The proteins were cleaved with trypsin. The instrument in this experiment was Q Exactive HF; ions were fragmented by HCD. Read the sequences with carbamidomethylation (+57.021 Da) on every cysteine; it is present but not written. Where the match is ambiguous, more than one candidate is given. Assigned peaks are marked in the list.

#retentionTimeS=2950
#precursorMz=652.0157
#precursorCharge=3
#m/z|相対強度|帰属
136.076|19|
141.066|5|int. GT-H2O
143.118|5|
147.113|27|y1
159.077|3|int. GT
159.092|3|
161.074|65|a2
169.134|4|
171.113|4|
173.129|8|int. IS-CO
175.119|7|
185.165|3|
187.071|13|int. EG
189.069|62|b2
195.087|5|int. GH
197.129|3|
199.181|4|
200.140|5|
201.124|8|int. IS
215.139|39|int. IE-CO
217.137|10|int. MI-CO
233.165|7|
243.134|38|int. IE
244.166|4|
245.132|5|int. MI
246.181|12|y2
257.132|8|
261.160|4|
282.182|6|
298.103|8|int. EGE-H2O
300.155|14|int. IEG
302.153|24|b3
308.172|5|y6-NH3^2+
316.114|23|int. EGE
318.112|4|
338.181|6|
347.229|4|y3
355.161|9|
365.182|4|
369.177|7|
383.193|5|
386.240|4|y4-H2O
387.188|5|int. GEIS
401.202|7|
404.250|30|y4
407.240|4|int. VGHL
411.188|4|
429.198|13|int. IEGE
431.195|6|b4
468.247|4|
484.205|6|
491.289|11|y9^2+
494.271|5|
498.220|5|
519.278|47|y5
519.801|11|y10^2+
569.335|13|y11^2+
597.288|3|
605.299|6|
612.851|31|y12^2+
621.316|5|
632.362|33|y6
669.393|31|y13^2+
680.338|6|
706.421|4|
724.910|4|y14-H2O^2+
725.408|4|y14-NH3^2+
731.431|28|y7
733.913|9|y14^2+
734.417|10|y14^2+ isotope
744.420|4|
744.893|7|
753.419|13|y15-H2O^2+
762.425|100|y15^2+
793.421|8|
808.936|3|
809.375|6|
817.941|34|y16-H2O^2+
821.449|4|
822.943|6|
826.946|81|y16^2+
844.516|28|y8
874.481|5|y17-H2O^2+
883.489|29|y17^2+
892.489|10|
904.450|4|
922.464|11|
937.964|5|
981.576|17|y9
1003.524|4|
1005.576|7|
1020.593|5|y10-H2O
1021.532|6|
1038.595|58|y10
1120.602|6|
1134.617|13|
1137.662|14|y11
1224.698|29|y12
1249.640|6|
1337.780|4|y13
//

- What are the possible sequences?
  GMIEGEISVGHLVLN[Deamidated]GTVK
Assignment confidence: 0.99

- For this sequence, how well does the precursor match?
  We calculate m/z 652.0153, so the error is +0.6 ppm.

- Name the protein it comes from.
  Integral membrane protein involved in cell shape determination (H16_A0484, Q0KED7), residues 57 to 75.